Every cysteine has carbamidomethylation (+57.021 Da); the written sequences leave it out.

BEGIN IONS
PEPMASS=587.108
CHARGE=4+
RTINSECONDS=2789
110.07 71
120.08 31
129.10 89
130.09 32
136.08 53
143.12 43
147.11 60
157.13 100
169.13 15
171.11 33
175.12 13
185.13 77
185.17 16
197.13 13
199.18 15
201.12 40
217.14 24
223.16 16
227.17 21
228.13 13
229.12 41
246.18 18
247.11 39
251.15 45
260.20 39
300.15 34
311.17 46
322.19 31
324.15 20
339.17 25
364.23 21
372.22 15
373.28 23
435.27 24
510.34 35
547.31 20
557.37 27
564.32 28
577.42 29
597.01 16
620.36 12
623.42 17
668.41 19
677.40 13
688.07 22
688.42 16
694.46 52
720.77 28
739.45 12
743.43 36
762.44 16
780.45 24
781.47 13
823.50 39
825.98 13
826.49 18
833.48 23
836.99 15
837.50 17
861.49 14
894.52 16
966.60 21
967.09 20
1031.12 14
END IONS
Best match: LAVEAVLRLKGSGNLEAIHIIK at M+1, 90%
Modifications: none; Elemental formula: C106H186N30O29; Theoretical neutral mass: 2343.4002 Da; Explained intensity: 44%; Organism: Homo sapiens; Measured neutral mass: 2344.403 Da (M+1 peak); Order not fixed by the main ion series: L1-A2, E4-L15
Explained peaks:
immonium H: 110.07
y1-H2O+: 129.10
y1-NH3+: 130.09
y1+: 147.11
a2+: 157.13
b2+: 185.13
y2+: 260.20
internal AVE: 300.15
internal AIH: 322.19
internal IHI: 364.23
y3+: 373.28
internal AIHI: 435.27
y4+: 510.34
y5+: 623.42
y6+: 694.46
y20+++: 720.77
y7+: 823.50
b16++: 825.98
b17++: 861.49
y19++: 1031.12

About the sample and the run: The biological material was derived from Homo sapiens. The sample was digested using trypsin. Note that fragmentation was by HCD.